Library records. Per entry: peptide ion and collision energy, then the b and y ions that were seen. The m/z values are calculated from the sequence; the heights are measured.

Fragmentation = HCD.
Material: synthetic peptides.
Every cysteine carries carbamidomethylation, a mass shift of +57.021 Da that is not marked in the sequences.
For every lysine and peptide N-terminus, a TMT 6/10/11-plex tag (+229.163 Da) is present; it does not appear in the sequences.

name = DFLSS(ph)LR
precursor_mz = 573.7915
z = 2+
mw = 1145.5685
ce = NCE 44
ProductMz|I(rel)|assignment
175.1190|1000|y1
288.2030|330|y2
345.1971|660|b1
492.2656|810|b2
605.3496|610|b3
692.3817|40|b4

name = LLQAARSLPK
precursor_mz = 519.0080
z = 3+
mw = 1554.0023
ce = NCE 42
ProductMz|I(rel)|assignment
237.1679|150|y2++
343.2543|310|b1
376.2757|280|y1
415.2765|10|y5++
441.7898|170|b6++
450.7950|30|y6++
456.3383|260|b2
473.3285|1000|y2
485.3058|70|b7++
486.3136|40|y7++
541.8478|60|b8++
550.3429|60|y8++
584.3969|290|b3
586.4125|70|y3
590.3742|20|b9++
606.8849|140|y9++
655.4340|230|b4
673.4446|120|y4
726.4711|100|b5
900.5828|10|y6
1082.6884|20|b8

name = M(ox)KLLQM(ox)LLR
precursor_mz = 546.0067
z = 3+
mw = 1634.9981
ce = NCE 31
ProductMz|I(rel)|assignment
175.1190|1000|y1
288.2030|51|y2
367.7354|133|b2++
377.2056|41|b1
401.2871|41|y3
424.2774|112|b3++
480.8195|255|b4++
544.8488|275|b5++
548.3225|51|y4
618.3665|326|b6++
630.4072|286|y8++
674.9084|316|b7++
731.4505|245|b8++
789.4651|82|y6
902.5492|61|y7

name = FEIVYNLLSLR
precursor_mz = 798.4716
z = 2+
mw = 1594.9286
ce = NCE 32
ProductMz|I(rel)|assignment
175.1190|700|y1
288.2030|90|y2
375.2350|150|y3
377.2386|610|b1
488.3191|90|y4
506.2812|1000|b2
601.4032|100|y5
619.3653|670|b3
715.4461|190|y6
718.4337|910|b4
878.5094|520|y7
881.4970|380|b5
977.5778|640|y8
995.5400|710|b6
1090.6619|660|y9
1108.6240|510|b7
1219.7045|730|y10
1221.7081|320|b8
1308.7401|150|b9

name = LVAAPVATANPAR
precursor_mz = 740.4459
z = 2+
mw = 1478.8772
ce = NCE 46
ProductMz|I(rel)|assignment
175.1190|480|y1
246.1561|30|y2
343.2088|240|y3
343.2543|1000|b1
442.3227|660|b2
457.2518|60|y4
513.3598|630|b3
528.2889|70|y5
584.3969|760|b4
629.3365|40|y6
681.4497|30|b5
700.3737|60|y7
780.5181|110|b6
799.4421|30|y8
851.5552|40|b7
896.4948|150|y9
952.6029|10|b8
967.5320|60|y10
1038.5691|90|y11
1137.6375|60|y12